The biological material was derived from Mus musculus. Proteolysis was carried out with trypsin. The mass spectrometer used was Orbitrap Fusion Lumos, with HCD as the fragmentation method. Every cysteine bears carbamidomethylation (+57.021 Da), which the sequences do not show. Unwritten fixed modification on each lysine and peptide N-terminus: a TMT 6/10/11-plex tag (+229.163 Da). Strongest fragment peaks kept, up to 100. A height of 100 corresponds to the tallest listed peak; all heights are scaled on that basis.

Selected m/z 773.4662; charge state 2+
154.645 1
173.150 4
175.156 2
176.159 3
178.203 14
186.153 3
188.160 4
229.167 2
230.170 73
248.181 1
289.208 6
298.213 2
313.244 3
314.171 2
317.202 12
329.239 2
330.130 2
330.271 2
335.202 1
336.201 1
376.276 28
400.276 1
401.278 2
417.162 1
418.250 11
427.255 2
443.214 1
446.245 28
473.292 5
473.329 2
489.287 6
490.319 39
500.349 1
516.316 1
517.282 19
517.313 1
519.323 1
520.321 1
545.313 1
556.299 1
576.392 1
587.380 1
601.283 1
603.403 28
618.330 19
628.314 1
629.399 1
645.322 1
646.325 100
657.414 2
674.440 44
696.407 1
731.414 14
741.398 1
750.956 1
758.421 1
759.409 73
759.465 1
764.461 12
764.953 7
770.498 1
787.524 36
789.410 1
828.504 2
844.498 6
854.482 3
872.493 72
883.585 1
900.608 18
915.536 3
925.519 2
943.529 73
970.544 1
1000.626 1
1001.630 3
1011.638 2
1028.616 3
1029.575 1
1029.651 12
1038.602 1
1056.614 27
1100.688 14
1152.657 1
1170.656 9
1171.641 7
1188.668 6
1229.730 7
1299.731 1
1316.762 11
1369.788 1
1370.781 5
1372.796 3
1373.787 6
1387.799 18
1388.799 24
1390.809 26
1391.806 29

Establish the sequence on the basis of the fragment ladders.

The neutral mass of the precursor (m/z 773.4662, 2+) is 1544.918 Da.

y ions in order from the C-terminus, measured from water plus a proton (19.018):
y1 376.276: +357.258 = K(+229.16)
y2 490.319: +114.043 = N
y3 603.403: +113.084 = L/I
y4 674.440: +71.037 = A
y5 787.524: +113.084 = L/I
y6 900.608: +113.084 = L/I
y7 1029.651: +129.043 = E
y8 1100.688: +71.037 = A
y9 1229.730: +129.042 = E
Delta (MH+ - last y): 316.20 = S with the terminal +229.16

b series, reading in from the N-terminus, initial value a proton (1.007):
b1 317.202: +316.195 = S with the terminal +229.16
b2 446.245: +129.043 = E
b3 517.282: +71.037 = A
b4 646.325: +129.043 = E
b5 759.409: +113.084 = L/I
b6 872.493: +113.084 = L/I
b7 943.529: +71.036 = A
b8 1056.614: +113.085 = L/I
b9 1170.656: +114.042 = N
Step from the last b ion to MH+ less water: 357.26 = K(+229.16)

The peptide in the match is SEAEILAINK, at 1544.918 Da by calculation. These steps cannot tell L from I.

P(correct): 99%
Annotation: cleaved tag (230.170) | a1 (289.208) | internal ILA (298.213) | internal AEI (314.171) | b1 (317.202) | internal EAE (330.130) | y1 (376.276) | a2 (418.250) | internal AEIL (427.255) | internal EAEI (443.214) | b2 (446.245) | y2-NH3 (473.292) | a3 (489.287) | y2 (490.319) | b3 (517.282) | y3 (603.403) | a4 (618.330) | b4-H2O (628.314) | b4 (646.325) | y4-NH3 (657.414) | y4 (674.440) | a5 (731.414) | b5-H2O (741.398) | b5 (759.409) | precursor-H2O++ (764.461) | precursor-NH3++ (764.953) | y5-NH3 (770.498) | y5 (787.524) | a6 (844.498) | b6-H2O (854.482) | b6 (872.493) | y6-NH3 (883.585) | y6 (900.608) | a7 (915.536) | b7-H2O (925.519) | b7 (943.529) | y7-H2O (1011.638) | a8 (1028.616) | y7 (1029.651) | b8-H2O (1038.602) | b8 (1056.614) | y8 (1100.688) | b9-H2O (1152.657) | b9 (1170.656) | y9 (1229.730)